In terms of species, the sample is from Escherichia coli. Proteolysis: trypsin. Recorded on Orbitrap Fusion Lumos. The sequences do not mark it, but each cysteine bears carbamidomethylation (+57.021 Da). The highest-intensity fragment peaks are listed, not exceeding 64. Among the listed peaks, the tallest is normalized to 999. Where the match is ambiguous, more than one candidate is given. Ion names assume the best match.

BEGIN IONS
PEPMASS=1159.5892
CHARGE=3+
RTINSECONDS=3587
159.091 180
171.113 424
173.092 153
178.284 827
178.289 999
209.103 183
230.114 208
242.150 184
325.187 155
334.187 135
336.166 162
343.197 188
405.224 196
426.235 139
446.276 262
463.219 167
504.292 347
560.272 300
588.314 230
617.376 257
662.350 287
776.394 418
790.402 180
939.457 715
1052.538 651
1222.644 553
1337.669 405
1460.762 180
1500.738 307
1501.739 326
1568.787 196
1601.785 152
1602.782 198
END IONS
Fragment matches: 446.276: y3; 662.350: y5; 776.394: y6; 939.457: y7; 1052.538: y8; 1222.644: y10; 1337.669: y11; 1500.738: y12; 1601.785: y13; 171.113: b2; 242.150: b3; 343.197: b4; 1460.762: b14; 325.187: b4-H2O; 426.235: b5-H2O; 173.092: internal-AT; 209.103: internal-HA; 230.114: internal-TQ; 334.187: internal-PVH; 405.224: internal-PVHA; 504.292: internal-PVHAV; 617.376: internal-PVHAVI; 159.091: Imm-W; 1501.739: y12 isotope; 1602.782: y13 isotope
First choice: VAATTQAQWPVHAVITNSTYDGLLYNTDWIK
Certainty: 0.90
Modified residues: none; Matched intensity: 70%; Protein match: Constitutive lysine decarboxylase (ldcC, P52095); Measured neutral mass: 3475.746 Da; Residues the ladder does not order: V1-A2, T5-V14, I15-S18, G22-L23, T27-D28, W29-K31